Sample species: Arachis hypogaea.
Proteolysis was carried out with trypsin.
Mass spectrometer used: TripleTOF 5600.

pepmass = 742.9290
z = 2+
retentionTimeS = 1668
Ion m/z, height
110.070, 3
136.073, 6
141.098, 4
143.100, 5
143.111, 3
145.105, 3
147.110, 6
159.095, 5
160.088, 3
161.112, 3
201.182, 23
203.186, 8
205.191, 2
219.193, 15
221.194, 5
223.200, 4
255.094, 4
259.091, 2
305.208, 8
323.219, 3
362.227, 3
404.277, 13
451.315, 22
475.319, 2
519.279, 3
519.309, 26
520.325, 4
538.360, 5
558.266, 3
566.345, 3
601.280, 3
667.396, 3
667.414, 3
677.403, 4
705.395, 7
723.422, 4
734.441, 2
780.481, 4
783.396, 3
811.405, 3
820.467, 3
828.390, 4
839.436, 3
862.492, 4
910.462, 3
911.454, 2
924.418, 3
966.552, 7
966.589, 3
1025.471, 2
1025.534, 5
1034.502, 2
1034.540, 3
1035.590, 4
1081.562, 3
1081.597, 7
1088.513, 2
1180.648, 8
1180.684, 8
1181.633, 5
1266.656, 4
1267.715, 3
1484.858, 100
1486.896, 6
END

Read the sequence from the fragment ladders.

Since the precursor at m/z 742.9290 has charge 2+, its neutral mass is 1483.843 Da.

Starting from water plus a proton (19.018), the y series reads from the C-terminus:
y1 451.315: +432.297 = K(+304.21)
y2 566.345: +115.030 = D
y3 667.396: +101.051 = T
y4 780.481: +113.085 = L/I
y5 966.552: +186.071 = W
y6 1081.597: +115.045 = D
Going from the last y ion to the whole peptide (MH+): 403.25 = V with the terminal +304.21

b series, N-terminal residue first, counted from a proton (1.007):
b1 404.277: +403.270 = V with the terminal +304.21
b2 519.309: +115.032 = D
b3 705.395: +186.086 = W
b? 1034.540: +329.145 = an unassigned stretch
Delta (MH+ - H2O - last b): 432.30 = K(+304.21)

The matching sequence is (+304.21)-VDWLTDK(+304.21), which has a calculated mass of 1483.850 Da. The ladders do not distinguish L from I.

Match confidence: 0.99
What each peak is: 159.095 is imm(W) | 404.277 is b1 | 451.315 is y1 | 519.309 is b2 | 566.345 is y2 | 667.396 is y3 | 677.403 is a3 | 705.395 is b3 | 780.481 is y4 | 966.552 is y5 | 1034.540 is b6 | 1081.597 is y6 | 1484.858 is prec